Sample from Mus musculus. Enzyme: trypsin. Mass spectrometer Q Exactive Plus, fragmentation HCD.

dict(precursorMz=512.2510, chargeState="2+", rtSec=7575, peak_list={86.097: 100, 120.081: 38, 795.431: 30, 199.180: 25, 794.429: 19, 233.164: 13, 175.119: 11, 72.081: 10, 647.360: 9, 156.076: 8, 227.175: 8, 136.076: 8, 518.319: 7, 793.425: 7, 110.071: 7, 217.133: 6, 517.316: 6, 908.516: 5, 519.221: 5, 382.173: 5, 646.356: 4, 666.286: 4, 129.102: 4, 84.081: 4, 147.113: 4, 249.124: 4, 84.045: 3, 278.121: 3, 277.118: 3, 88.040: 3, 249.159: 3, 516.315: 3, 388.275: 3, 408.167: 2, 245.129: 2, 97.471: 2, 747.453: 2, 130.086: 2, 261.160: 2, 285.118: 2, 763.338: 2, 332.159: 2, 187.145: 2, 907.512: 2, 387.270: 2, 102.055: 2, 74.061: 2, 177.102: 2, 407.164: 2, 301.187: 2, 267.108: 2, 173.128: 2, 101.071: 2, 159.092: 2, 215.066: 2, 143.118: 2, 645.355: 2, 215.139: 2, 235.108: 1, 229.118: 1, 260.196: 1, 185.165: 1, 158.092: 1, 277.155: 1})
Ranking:
1. FLPFSFEH	65%
Fragment matches:
156.076: y1
285.118: y2
519.221: y4
666.286: y5
763.338: y6
382.173: y6++
261.160: b2
267.108: y2-H2O
233.164: a2
217.133: internal PF-CO
235.108: internal FS
245.129: internal PF
249.124: internal FE-CO
277.118: internal FE
332.159: internal PFS
84.045: E-H2O immonium
86.097: L/I immonium
102.055: E immonium
110.071: H immonium
120.081: F immonium